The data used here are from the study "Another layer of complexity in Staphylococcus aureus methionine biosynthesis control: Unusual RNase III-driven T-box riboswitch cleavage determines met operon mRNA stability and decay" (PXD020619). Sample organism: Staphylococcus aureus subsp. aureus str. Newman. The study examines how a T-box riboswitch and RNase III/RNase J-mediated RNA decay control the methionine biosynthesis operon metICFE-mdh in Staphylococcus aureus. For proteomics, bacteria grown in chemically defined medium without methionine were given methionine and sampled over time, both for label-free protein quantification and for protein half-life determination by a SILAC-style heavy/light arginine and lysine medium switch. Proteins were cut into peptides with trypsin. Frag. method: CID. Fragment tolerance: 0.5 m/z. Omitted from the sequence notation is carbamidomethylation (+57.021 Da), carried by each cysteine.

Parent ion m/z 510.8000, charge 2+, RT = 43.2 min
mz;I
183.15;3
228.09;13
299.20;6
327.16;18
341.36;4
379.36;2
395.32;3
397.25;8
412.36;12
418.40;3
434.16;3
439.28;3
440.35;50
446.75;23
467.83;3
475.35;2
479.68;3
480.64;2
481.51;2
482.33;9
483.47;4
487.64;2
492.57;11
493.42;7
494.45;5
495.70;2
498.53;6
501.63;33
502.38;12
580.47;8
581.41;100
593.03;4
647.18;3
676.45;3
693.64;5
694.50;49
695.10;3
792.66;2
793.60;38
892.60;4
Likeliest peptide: GAVVLPNGTGK(+8) (0.99)
Molecular formula: C38[13C]6H77N11[15N]2O14 | Intensity explained: 78% | Cleavages seen: 5 of 10 | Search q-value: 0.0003 | Protein: Large ribosomal subunit protein uL1 (rplA, A6QEJ0) | Precursor neutral mass: 1019.585 Da
Labelled peaks: 228.09 [b(3)]; 299.20 [a(4)]; 327.16 [b(4)]; 397.25 [y(8)²⁺]; 412.36 [a(5)]; 440.35 [b(5)]; 446.75 [y(9)²⁺]; 482.33 [y(10)²⁺]; 501.63 [parent-H2O²⁺]; 581.41 [y(6)]; 676.45 [y(7)-H2O]; 694.50 [y(7)]; 793.60 [y(8)]; 892.60 [y(9)]